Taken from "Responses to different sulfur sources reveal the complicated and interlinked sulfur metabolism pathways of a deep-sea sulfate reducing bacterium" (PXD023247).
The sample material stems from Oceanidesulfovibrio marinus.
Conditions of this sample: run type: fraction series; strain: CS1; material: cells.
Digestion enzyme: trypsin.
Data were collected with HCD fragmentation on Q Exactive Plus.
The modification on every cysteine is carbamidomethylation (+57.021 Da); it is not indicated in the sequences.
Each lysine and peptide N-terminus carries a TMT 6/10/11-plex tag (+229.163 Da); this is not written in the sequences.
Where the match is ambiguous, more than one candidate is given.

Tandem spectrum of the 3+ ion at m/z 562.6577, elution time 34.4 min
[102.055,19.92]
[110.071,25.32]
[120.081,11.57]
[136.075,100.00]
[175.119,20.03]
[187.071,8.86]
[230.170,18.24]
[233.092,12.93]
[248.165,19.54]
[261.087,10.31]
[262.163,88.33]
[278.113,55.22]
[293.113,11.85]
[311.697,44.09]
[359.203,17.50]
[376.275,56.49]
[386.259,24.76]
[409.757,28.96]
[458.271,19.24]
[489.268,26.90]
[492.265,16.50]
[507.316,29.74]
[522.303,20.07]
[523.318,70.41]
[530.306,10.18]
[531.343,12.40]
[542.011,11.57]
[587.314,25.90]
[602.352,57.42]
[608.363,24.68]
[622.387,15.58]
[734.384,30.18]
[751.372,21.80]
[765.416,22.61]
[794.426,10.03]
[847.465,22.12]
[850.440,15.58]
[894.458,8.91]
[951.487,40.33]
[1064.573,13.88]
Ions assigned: 110.07 imm H, 136.08 imm Y, 175.12 y1, 230.17 tag ion, 262.16 b3(2+), 311.70 b4(2+), 386.26 b2, 409.76 b6-H2O(2+), 522.30 y4, 523.32 b3, 622.39 b4, 751.37 y6, 850.44 y7, 951.49 y8, 1064.57 y9
Match: GVHVITVNDYLAR
Confidence: 99%
PTMs: only the fixed ones
Chemical formula: C73[13C]4H125N20[15N]O21
Calculated monoisotopic mass: 1684.9463 Da
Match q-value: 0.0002
Protein's organism: Oceanidesulfovibrio marinus
Order not shown by the fragments: G1-V2, N8-D9, Y10-A12